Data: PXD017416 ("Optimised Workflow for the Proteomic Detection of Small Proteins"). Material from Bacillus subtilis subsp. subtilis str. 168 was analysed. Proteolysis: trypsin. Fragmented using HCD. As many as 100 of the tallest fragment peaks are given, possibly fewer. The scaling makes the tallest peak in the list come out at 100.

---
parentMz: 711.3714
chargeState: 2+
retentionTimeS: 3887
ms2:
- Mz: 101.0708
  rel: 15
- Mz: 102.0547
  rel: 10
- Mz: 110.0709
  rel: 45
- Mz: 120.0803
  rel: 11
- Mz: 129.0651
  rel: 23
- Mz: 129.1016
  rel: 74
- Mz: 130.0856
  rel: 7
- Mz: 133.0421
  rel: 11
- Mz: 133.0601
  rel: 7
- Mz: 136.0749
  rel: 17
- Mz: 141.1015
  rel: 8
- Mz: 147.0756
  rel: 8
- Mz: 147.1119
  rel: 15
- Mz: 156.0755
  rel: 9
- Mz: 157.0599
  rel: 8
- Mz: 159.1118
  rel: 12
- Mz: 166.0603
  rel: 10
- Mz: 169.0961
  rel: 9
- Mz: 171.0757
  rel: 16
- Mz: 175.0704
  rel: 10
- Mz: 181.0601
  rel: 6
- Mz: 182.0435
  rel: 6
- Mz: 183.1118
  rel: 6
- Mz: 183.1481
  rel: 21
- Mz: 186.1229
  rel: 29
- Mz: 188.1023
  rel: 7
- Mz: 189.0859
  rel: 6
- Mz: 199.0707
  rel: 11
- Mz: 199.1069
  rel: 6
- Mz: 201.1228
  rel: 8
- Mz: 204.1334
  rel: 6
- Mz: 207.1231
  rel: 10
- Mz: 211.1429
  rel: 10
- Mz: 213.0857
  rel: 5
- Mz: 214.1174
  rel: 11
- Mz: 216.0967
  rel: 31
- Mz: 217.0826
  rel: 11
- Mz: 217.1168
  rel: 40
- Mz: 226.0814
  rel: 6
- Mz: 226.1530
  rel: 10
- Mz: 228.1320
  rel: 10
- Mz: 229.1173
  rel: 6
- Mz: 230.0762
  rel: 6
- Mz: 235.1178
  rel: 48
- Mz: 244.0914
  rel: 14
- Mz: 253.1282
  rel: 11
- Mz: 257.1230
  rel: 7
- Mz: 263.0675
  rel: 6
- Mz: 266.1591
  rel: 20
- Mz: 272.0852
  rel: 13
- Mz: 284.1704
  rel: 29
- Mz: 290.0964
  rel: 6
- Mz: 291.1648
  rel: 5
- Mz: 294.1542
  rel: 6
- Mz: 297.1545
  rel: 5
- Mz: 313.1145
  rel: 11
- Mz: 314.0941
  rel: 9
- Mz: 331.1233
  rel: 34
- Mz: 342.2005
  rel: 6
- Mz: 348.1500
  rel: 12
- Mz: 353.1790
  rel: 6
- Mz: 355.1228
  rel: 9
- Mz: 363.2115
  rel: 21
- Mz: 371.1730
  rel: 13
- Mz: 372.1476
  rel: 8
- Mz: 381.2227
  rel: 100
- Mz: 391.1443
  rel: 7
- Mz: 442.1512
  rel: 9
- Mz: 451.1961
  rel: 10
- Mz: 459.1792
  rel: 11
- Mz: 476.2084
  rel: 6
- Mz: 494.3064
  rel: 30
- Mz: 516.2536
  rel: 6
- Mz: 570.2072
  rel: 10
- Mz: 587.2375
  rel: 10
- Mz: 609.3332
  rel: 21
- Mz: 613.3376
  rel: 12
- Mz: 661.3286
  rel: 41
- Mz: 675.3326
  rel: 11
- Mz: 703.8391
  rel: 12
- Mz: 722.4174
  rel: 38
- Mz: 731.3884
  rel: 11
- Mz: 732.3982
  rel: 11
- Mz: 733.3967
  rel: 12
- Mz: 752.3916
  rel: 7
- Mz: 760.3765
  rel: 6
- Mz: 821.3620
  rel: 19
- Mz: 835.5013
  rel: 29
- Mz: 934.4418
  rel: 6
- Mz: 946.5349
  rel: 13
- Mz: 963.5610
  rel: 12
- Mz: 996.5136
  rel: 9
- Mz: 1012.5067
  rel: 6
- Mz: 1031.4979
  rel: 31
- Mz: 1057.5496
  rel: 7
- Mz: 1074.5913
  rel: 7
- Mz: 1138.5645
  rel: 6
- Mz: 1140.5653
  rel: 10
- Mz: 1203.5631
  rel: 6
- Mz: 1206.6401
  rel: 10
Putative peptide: TNDQQILDLPHK (99%)
Formula: C61H100N18O21; Monoisotopic mass: 1420.7310 Da; Precursor error: -2.0 ppm; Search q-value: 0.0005; Specificity: one end was not made by the enzyme; Order not fixed by the main ion series: T1-N2
Fragment ions:
147.1119,y_1
284.1704,y_2
381.2227,y_3
494.3064,y_4
609.3332,y_5
722.4174,y_6
835.5013,y_7
963.5610,y_8
1206.6401,y_10
216.0967,b_2
331.1233,b_3
459.1792,b_4
587.2375,b_5
1138.5645,b_10
129.1016,y_1-H2O
130.0856,y_1-NH3
266.1591,y_2-H2O
363.2115,y_3-H2O
946.5349,y_8-NH3
1074.5913,y_9-NH3
199.0707,b_2-NH3
313.1145,b_3-H2O
314.0941,b_3-NH3
442.1512,b_4-NH3
570.2072,b_5-NH3
188.1023,a_2
342.2005,internal ILD
372.1476,internal DQQ
101.0708,immonium Q
110.0709,immonium H